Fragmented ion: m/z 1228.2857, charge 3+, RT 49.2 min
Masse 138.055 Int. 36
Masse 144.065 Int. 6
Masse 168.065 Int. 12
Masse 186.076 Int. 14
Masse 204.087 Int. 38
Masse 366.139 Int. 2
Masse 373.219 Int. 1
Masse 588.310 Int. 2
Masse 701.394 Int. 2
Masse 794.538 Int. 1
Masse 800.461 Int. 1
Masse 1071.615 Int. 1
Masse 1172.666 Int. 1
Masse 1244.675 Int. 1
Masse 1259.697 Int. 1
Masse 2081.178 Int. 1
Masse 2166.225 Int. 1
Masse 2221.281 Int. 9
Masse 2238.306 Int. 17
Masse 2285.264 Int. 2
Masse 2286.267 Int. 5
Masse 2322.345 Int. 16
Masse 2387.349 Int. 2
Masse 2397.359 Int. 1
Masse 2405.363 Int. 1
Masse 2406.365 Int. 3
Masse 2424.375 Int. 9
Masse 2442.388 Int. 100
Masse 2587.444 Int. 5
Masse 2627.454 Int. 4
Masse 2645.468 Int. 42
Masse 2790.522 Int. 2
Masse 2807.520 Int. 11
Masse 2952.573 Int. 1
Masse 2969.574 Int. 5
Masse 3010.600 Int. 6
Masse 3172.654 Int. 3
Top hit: (+304.21)-GK(+304.21)AN(+1444.53)STGTLVITNPTR
Match confidence: 0.90
Also possible: none
Modified residues: a TMTpro tag on the N-terminus, a TMTpro tag on K2 and an N-glycan of composition HexNAc4Hex3Fuc1 on N4
Elemental formula: C140[13C]14H262N28[15N]4O69
Mass error: +0.7 ppm
Share of listed intensity explained: 39%
Cleavages seen: 8 of 15
Protein's organism: Rattus norvegicus
Interpreted peaks:
Masse 138.055 Int. 36 = ox HexNAc fragment
Masse 144.065 Int. 6 = ox HexNAc fragment
Masse 168.065 Int. 12 = ox HexNAc-2H2O
Masse 186.076 Int. 14 = ox HexNAc-H2O
Masse 204.087 Int. 38 = ox HexNAc
Masse 366.139 Int. 2 = ox HexHexNAc
Masse 373.219 Int. 1 = y3
Masse 588.310 Int. 2 = y5
Masse 701.394 Int. 2 = y6
Masse 794.538 Int. 1 = b2
Masse 800.461 Int. 1 = y7
Masse 1071.615 Int. 1 = y10
Masse 1172.666 Int. 1 = y11
Masse 1244.675 Int. 1 = none
Masse 1259.697 Int. 1 = y12
Masse 2081.178 Int. 1 = none
Masse 2166.225 Int. 1 = none
Masse 2221.281 Int. 9 = none
Masse 2238.306 Int. 17 = Y0
Masse 2285.264 Int. 2 = none
Masse 2286.267 Int. 5 = none
Masse 2322.345 Int. 16 = none
Masse 2387.349 Int. 2 = none
Masse 2397.359 Int. 1 = none
Masse 2405.363 Int. 1 = none
Masse 2406.365 Int. 3 = none
Masse 2424.375 Int. 9 = none
Masse 2442.388 Int. 100 = none
Masse 2587.444 Int. 5 = Y1+Fuc
Masse 2627.454 Int. 4 = none
Masse 2645.468 Int. 42 = none
Masse 2790.522 Int. 2 = Y2+Fuc
Masse 2807.520 Int. 11 = none
Masse 2952.573 Int. 1 = none
Masse 2969.574 Int. 5 = none
Masse 3010.600 Int. 6 = none
Masse 3172.654 Int. 3 = none

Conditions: The sample was obtained from Rattus norvegicus. Sample conditions: material: hippocampus; time: young adult (8 weeks old at start); tmt mix: ethanol gavage and water gavage rats; fraction: 9. The digesting enzyme was trypsin. Instrument = Q Exactive HF.